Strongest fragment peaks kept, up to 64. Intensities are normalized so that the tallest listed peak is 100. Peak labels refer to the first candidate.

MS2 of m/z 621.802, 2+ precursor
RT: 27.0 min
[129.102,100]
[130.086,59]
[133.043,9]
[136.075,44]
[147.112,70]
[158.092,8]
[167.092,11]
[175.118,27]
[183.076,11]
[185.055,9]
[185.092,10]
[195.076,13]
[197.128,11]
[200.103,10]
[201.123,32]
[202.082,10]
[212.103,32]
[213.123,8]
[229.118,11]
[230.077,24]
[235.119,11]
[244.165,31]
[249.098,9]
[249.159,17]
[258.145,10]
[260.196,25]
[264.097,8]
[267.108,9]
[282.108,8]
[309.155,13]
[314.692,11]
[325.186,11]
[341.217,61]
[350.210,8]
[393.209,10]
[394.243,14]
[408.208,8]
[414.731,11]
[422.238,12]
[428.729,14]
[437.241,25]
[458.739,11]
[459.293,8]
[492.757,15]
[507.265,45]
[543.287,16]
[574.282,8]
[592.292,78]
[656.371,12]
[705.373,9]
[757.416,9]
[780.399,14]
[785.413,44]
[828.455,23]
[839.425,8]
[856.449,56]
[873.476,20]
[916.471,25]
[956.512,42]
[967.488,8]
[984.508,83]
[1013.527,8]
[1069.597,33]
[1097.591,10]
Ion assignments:
mz,ion
147.11,y1 +K
408.21,y4 +SSS
592.29,y6 +PS
705.37,y7 +I
916.47,y9 +PN
458.74,y9(2+)
1013.53,y10 +P
507.27,y10(2+)
230.08,b2 +DN
129.10,y1-H2O
130.09,y1-NH3
574.28,y6-H2O
202.08,a2
309.16,int NPP
325.19,int PNI
422.24,int PPNI
Possible sequences:
* DNPPNIPSSSSK, 99%
Molecular formula: C51H83N15O21
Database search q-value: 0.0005
Protein's organism: Homo sapiens

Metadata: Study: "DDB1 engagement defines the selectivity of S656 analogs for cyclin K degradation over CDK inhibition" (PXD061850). The biological source of the sample is Homo sapiens. Conditions of this sample: strain: OCI-AML5; material: cells. Protease used: trypsin. These are HCD spectra acquired on Q Exactive HF.